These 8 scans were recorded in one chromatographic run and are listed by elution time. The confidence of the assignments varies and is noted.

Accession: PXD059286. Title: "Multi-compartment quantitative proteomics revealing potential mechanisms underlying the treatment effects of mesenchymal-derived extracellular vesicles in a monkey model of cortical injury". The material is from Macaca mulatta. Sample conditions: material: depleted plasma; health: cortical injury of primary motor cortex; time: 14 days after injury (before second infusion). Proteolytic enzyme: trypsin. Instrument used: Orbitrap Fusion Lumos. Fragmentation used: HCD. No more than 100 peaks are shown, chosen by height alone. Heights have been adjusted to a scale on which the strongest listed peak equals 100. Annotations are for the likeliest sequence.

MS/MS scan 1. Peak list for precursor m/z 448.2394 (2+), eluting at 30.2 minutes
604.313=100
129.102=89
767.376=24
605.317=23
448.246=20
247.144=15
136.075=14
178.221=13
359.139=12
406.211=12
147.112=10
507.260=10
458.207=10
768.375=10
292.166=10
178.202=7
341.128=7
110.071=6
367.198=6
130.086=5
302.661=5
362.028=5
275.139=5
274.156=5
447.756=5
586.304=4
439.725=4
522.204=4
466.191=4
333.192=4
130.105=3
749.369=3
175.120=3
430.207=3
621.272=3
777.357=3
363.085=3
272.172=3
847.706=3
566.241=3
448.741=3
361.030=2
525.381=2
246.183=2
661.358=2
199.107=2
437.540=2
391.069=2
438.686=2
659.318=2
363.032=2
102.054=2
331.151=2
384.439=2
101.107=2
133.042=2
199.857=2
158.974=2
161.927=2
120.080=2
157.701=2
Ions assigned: 101.107 = a1, 129.102 = y1-H2O, 130.086 = y1-NH3, 130.105 = y1-H2O 13C, 133.042 = C(cam) immonium, 136.075 = Y immonium, 147.112 = y1, 199.107 = internal PT, 246.183 = y2, 274.156 = b2-H2O, 275.139 = b2-NH3, 292.166 = b2, 302.661 = y5++, 341.128 = internal PTC[Carbamidomethyl]-H2O, 359.139 = internal PTC[Carbamidomethyl], 406.211 = y3, 439.725 = p-NH3++, 458.207 = internal PTC[Carbamidomethyl]V, 507.260 = y4, 522.204 = internal YPTC[Carbamidomethyl], 586.304 = y5-H2O, 604.313 = y5, 605.317 = y5 13C, 749.369 = b6, 767.376 = y6, 768.375 = y6 13C
Call: KYPTC[Carbamidomethyl]VK (99%)
Modified residues: carbamidomethylation on C5; Calculated monoisotopic mass: 894.4633 Da; Matched intensity: 73%; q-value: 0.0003

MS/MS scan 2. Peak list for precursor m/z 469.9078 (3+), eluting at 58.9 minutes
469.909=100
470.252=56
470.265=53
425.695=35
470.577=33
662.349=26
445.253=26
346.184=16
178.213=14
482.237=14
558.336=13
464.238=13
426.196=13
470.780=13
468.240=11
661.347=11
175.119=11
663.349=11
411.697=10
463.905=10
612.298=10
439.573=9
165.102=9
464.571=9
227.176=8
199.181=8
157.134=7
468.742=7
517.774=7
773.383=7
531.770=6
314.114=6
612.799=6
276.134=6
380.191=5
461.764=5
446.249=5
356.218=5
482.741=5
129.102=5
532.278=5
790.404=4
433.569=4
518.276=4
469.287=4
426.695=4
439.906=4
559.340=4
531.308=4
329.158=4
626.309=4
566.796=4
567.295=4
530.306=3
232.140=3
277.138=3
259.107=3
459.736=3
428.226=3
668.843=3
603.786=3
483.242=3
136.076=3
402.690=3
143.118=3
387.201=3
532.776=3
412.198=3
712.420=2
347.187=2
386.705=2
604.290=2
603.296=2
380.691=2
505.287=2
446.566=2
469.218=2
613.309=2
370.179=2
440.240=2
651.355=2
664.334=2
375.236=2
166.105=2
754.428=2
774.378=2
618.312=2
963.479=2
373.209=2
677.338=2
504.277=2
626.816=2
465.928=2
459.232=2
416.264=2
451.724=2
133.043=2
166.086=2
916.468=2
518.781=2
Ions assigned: 133.043 = C(cam) immonium, 157.134 = a2, 175.119 = y1, 232.140 = y2, 329.158 = y3-NH3, 346.184 = y3, 347.187 = y3 13C, 402.690 = y7-H2O++, 411.697 = y7++, 412.198 = y7++ 13C, 425.695 = b7++, 426.196 = b7++ 13C, 426.695 = b7++ 13C2, 428.226 = y4-NH3, 445.253 = y4, 463.905 = p-H2O+++, 464.238 = p-H2O+++ 13C, 464.571 = p-H2O+++ 13C2, 469.909 = p+++, 482.237 = b8++, 482.741 = b8++ 13C, 483.242 = b8++ 13C2, 531.770 = b9++, 532.278 = y9++, 532.776 = y9++ 13C, 558.336 = y5, 559.340 = y5 13C, 603.296 = y10-H2O++, 603.786 = y10-NH3++, 604.290 = y10-NH3++ 13C, 612.298 = y10++, 612.799 = y10++ 13C, 668.843 = y11++
Call: ALC[Carbamidomethyl]LKPELVNGR with a calcium ion in place of two protons (+37.947 Da); the site is not settled (45%) or ALC[Carbamidomethyl]LKPEIVNGR, carrying a calcium ion in place of two protons (+37.947 Da) at an undetermined site (45%)
The I/L forms fit the peaks equally well.

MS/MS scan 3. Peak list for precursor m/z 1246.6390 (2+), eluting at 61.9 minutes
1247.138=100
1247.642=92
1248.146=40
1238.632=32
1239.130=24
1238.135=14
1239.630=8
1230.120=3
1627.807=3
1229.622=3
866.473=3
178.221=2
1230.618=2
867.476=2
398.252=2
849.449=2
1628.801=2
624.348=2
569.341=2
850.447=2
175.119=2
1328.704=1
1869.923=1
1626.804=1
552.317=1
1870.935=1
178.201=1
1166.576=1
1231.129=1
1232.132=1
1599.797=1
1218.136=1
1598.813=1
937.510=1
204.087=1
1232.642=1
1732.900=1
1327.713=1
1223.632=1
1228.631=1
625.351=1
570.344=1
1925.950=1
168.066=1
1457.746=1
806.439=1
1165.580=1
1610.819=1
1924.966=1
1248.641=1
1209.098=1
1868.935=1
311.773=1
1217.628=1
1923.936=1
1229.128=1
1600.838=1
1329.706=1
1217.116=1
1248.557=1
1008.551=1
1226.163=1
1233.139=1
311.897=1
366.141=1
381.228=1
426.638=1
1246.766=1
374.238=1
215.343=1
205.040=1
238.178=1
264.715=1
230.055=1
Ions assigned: 175.119 = y1, 381.228 = b3-NH3, 398.252 = b3, 552.317 = y5-NH3, 569.341 = y5, 570.344 = y5 13C, 624.348 = b5, 625.351 = b5 13C, 849.449 = y8-NH3, 850.447 = y8-NH3 13C, 866.473 = y8, 867.476 = y8 13C, 937.510 = y9, 1008.551 = y10, 1165.580 = b9, 1228.631 = y12, 1238.135 = p-NH3++, 1238.632 = p-NH3++ 13C, 1239.130 = p-NH3++ 13C2, 1239.630 = p-NH3++ 13C3, 1327.713 = y13, 1598.813 = a14, 1626.804 = b14, 1868.935 = y17, 1923.936 = b17
Call: QLRPEHFQEVGYAAPP[Oxidation]SPPLSR (20%) or QLRPEHFQEVGYAAP[Oxidation]PSPPLSR (20%)
The peaks do not settle the modification site.

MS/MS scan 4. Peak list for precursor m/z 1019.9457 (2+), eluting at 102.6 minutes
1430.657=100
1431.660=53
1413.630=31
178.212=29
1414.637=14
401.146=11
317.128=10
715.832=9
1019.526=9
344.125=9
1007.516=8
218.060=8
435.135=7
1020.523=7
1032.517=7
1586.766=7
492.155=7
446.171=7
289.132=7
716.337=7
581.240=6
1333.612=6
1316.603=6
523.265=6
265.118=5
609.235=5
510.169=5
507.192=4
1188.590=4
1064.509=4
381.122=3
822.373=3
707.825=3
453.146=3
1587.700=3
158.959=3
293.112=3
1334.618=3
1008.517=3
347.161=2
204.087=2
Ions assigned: 218.060 = internal C[Carbamidomethyl]G, 265.118 = a2, 293.112 = b2, 317.128 = internal C[Carbamidomethyl]GV, 381.122 = internal YC[Carbamidomethyl]G, 435.135 = b3-H2O, 453.146 = b3, 492.155 = b4-H2O, 510.169 = b4, 523.265 = y4, 581.240 = a5, 609.235 = b5, 715.832 = y13++, 716.337 = y13++ 13C, 1007.516 = y8, 1008.517 = y8 13C, 1333.612 = y12, 1334.618 = y12 13C, 1413.630 = y13-NH3, 1414.637 = y13-NH3 13C, 1430.657 = y13, 1431.660 = y13 13C, 1586.766 = y15
Call: EYC[Carbamidomethyl]GVPGD[Dehydrated]GDEELLRFSN (20%) or EYC[Carbamidomethyl]GVPGDGD[Dehydrated]EELLRFSN (20%)
The peaks do not settle the modification site.

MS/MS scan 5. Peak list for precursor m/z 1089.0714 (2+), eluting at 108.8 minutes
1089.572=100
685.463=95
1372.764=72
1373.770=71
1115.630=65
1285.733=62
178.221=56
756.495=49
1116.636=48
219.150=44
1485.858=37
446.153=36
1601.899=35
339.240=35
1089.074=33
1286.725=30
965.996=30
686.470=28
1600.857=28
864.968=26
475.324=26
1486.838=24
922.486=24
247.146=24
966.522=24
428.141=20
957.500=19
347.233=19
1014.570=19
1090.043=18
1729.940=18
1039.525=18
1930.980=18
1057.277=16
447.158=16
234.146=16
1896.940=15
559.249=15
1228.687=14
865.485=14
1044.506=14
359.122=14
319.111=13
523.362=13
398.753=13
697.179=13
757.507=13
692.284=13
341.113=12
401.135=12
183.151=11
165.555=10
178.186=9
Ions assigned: 219.150 = a2, 234.146 = y2, 247.146 = b2, 339.240 = internal PLK, 347.233 = y3, 475.324 = y4, 559.249 = b6-H2O, 685.463 = y6, 686.470 = y6 13C, 692.284 = b7, 756.495 = y7, 864.968 = y17++, 922.486 = y18++, 957.500 = y19-NH3++, 965.996 = y19++, 1014.570 = y9, 1039.525 = y20++, 1044.506 = b11-H2O, 1089.074 = p++, 1115.630 = y10, 1116.636 = y10 13C, 1228.687 = y11, 1285.733 = y12, 1372.764 = y13, 1373.770 = y13 13C, 1485.858 = y14, 1600.857 = y15, 1930.980 = y19
Call: VFSN[Deamidated]GADLSGITEEAPLKLSK (98%)
Modified residues: deamidation on N4; Calculated monoisotopic mass: 2176.1263 Da; Matched intensity: 63%; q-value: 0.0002

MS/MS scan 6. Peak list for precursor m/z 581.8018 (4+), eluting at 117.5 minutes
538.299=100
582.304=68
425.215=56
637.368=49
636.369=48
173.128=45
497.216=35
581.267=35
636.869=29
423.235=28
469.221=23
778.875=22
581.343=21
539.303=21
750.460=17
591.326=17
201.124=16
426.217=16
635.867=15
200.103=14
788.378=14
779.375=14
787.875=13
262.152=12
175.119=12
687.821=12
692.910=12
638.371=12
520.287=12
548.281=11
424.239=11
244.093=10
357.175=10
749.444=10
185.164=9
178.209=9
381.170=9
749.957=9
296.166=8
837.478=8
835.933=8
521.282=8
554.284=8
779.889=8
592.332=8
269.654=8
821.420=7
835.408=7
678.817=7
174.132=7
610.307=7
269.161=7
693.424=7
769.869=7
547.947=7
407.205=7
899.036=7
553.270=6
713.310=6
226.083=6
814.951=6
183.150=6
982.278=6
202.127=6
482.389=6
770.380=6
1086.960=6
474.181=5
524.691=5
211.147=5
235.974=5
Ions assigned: 173.128 = internal SL-CO, 174.132 = internal SL-CO 13C, 175.119 = y1, 201.124 = internal SL, 262.152 = y2, 269.654 = y4++, 407.205 = y3-H2O, 425.215 = y3, 426.217 = y3 13C, 469.221 = a4, 497.216 = b4, 520.287 = y4-H2O, 538.299 = y4, 539.303 = y4 13C, 637.368 = y5, 638.371 = y5 13C, 678.817 = b12-H2O++, 687.821 = b12++, 750.460 = y6, 778.875 = b14-H2O++, 779.375 = b14-H2O++ 13C, 787.875 = b14++, 788.378 = b14++ 13C, 835.408 = b15-H2O++, 837.478 = y7
Call: [Glu->pyro-Glu]-EFTHLGKEDFTSLSLVLYSR (65%)

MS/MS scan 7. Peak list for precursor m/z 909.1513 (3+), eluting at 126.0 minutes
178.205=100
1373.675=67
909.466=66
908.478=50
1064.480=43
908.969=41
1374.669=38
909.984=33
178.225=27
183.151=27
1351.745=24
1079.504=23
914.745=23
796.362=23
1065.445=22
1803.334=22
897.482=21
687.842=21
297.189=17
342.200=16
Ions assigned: 342.200 = internal DIL, 897.482 = b8, 1064.480 = y8, 1351.745 = b12, 1373.675 = y11, 1374.669 = y11 13C
Call: GEIQDILQKVNIPLVTNEEC[Carbamidomethyl]QKR picked at isotope +1 (60%)

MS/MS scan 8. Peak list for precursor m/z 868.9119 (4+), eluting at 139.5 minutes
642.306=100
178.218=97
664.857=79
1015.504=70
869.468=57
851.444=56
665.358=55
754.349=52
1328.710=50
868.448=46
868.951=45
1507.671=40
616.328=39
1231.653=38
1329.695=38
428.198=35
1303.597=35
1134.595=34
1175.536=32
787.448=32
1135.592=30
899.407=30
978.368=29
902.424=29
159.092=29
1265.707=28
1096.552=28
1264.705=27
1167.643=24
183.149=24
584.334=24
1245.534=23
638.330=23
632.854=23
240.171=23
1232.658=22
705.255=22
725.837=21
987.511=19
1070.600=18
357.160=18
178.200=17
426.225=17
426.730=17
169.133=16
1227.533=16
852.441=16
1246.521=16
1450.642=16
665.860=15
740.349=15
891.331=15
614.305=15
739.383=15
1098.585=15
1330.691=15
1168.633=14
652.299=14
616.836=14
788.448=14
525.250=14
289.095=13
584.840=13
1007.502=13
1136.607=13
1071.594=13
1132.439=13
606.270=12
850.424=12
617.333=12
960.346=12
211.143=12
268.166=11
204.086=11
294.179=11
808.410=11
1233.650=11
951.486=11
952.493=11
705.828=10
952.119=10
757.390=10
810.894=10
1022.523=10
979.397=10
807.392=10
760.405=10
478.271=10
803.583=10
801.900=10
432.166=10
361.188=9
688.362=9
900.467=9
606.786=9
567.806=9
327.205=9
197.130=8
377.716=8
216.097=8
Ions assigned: 159.092 = W immonium, 268.166 = internal PGI, 357.160 = internal PVC[Carbamidomethyl], 426.225 = y7++, 426.730 = y7++ 13C, 428.198 = internal PVC[Carbamidomethyl]A, 525.250 = internal PVC[Carbamidomethyl]AP, 567.806 = y10++, 584.334 = y11-CH4SO++, 584.840 = y11-CH4SO++ 13C, 616.328 = y11++, 616.836 = y11++ 13C, 617.333 = y11++ 13C2, 632.854 = y12-CH4SO++, 638.330 = internal PVC[Carbamidomethyl]API, 664.857 = y12++, 665.358 = y12++ 13C, 665.860 = y12++ 13C2, 705.255 = b6, 787.448 = y7-CH4SO, 788.448 = y7-CH4SO 13C, 851.444 = y7, 852.441 = y7 13C, 891.331 = b7, 900.467 = y16++, 960.346 = b8-H2O, 978.368 = b8, 1007.502 = y18-NH3++, 1070.600 = y10-CH4SO, 1132.439 = b10, 1134.595 = y10, 1135.592 = y10 13C, 1227.533 = b11-H2O, 1231.653 = y11, 1232.658 = y11 13C, 1245.534 = b11, 1264.705 = y12-CH4SO, 1265.707 = y12-CH4SO 13C, 1328.710 = y12
Call: C[Carbamidomethyl]TEEGQWSPGIPVC[Carbamidomethyl]APITC[Carbamidomethyl]PPPSVPM[Oxidation]FATLR picked at isotope +1 (85%)
Modified residues: carbamidomethylation on C1, carbamidomethylation on C14, carbamidomethylation on C19 and oxidation on M26; Calculated monoisotopic mass: 3470.6131 Da; Matched intensity: 43%; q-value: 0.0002